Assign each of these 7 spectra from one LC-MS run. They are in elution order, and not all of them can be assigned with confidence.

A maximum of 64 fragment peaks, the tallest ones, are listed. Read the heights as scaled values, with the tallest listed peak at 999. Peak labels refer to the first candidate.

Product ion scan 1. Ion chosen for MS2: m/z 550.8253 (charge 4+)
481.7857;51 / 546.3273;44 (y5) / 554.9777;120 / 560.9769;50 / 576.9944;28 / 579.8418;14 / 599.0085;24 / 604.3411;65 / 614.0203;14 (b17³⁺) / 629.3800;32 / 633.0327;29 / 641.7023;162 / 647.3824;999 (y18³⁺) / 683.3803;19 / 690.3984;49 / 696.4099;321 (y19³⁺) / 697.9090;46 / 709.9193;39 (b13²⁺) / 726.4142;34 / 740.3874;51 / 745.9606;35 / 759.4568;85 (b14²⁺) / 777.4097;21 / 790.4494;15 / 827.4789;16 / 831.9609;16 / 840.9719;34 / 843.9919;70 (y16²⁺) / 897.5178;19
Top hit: IFPRPTSGPLRPVVHGQTLK
ID confidence: 0.90
Lower-ranked matches: none in contention
Elemental formula: C101H166N30O25; Precursor error: +3.7 ppm; Cleavages seen: 7 of 19; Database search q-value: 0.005; Residues the ladder does not order: P3-R4, P5-V13, G16-Q17, T18-K20

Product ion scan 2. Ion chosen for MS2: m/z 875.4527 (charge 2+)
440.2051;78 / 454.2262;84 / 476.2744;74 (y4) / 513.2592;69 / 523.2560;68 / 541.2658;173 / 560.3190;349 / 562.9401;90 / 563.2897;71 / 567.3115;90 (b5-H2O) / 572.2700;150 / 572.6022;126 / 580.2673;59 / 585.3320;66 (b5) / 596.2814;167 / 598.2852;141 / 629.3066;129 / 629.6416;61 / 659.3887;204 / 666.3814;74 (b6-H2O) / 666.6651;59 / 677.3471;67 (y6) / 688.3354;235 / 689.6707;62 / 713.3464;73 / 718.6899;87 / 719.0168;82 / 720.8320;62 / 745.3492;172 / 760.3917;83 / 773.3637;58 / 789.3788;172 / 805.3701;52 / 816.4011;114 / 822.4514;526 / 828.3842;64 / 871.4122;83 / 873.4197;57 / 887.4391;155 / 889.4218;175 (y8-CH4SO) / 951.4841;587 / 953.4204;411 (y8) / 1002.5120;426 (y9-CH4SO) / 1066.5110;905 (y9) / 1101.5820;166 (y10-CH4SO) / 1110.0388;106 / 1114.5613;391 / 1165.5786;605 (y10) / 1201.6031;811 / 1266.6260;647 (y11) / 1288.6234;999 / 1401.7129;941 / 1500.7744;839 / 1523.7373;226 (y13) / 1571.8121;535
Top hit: ILEQTVIEM(+15.99)NSDLTK
ID confidence: 0.95
Lower-ranked matches: none in contention
Elemental formula: C74H128N18O28S; Precursor error: +2.4 ppm; Cleavages seen: 7 of 14; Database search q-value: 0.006; Residues the ladder does not order: E3-Q4, E8-M9, N10-S11, D12-K15

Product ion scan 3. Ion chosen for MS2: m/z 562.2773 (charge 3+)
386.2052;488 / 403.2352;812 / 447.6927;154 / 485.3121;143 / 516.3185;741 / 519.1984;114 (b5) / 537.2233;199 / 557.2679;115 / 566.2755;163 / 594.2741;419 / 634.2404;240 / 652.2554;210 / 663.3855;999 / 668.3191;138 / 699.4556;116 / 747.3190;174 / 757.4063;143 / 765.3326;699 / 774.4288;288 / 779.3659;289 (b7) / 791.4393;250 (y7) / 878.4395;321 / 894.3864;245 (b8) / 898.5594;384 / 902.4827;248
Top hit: TNTDSIFDIGMETIK
ID confidence: 0.35
Lower-ranked matches: another sequence or form - 0.65

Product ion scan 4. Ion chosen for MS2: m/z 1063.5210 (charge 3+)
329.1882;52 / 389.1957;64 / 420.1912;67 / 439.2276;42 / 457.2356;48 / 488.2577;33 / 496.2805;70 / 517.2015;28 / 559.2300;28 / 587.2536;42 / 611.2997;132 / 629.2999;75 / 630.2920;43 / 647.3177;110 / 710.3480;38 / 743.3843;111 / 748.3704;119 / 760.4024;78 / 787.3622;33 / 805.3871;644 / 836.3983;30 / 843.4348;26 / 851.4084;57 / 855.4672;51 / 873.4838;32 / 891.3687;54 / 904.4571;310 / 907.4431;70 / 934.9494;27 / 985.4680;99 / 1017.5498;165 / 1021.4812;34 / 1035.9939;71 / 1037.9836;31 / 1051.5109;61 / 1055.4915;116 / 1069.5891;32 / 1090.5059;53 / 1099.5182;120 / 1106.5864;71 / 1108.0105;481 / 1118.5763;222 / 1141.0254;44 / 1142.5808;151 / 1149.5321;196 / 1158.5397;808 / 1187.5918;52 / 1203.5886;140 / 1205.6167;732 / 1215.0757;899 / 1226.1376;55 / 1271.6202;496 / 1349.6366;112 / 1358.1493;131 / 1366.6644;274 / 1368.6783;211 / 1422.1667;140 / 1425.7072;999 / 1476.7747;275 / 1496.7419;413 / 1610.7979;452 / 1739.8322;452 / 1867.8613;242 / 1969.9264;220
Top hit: unassigned

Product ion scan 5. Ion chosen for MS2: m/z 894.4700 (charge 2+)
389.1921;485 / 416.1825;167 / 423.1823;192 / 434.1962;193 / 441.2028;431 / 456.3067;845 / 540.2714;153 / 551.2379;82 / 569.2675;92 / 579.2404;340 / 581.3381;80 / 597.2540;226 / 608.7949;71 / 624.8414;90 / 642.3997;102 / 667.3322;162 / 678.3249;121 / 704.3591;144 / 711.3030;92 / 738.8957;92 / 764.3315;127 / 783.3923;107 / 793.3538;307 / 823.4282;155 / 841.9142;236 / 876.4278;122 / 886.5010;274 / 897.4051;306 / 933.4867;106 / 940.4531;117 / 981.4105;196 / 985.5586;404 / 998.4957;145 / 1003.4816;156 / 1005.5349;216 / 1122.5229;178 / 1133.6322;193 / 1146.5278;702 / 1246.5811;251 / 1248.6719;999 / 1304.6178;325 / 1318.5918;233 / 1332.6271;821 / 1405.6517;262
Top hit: unidentified

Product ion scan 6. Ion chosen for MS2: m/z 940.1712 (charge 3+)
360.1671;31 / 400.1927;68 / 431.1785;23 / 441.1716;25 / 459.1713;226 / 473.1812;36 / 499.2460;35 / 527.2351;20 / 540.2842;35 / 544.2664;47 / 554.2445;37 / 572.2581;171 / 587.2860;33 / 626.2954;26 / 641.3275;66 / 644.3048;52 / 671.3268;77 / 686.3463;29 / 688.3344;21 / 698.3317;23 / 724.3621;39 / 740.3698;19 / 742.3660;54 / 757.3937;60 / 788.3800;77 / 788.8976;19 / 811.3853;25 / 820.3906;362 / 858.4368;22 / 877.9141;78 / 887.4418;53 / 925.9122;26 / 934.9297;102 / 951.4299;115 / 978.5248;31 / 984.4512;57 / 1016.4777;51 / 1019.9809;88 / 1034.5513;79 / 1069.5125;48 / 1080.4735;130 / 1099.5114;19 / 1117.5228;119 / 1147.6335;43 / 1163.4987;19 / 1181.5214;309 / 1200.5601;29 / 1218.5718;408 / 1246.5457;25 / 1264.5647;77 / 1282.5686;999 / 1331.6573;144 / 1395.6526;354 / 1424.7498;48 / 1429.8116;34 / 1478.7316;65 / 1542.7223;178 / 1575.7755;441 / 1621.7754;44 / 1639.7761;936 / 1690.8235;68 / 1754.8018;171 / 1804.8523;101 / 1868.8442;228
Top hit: unidentified

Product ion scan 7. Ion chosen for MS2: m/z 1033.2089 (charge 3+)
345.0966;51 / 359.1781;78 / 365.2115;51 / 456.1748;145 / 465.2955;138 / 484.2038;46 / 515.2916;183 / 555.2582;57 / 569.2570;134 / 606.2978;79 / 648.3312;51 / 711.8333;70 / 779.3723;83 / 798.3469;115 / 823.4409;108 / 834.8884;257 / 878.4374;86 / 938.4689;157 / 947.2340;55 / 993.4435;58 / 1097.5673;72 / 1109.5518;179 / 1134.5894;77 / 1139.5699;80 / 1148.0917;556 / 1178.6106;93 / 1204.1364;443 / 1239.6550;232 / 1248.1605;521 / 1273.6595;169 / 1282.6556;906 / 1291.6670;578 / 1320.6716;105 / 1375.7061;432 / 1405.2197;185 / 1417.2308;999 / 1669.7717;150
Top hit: unknown

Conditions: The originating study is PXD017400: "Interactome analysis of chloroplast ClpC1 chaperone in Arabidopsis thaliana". The biological source of the sample is Arabidopsis thaliana. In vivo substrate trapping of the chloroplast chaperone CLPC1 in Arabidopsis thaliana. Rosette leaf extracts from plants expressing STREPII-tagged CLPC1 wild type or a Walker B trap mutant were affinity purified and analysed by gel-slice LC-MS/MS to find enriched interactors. Experimental condition: material: rosette leaf, StrepTactin affinity eluate. Enzyme used for proteolysis: trypsin. Instrument used: Q Exactive.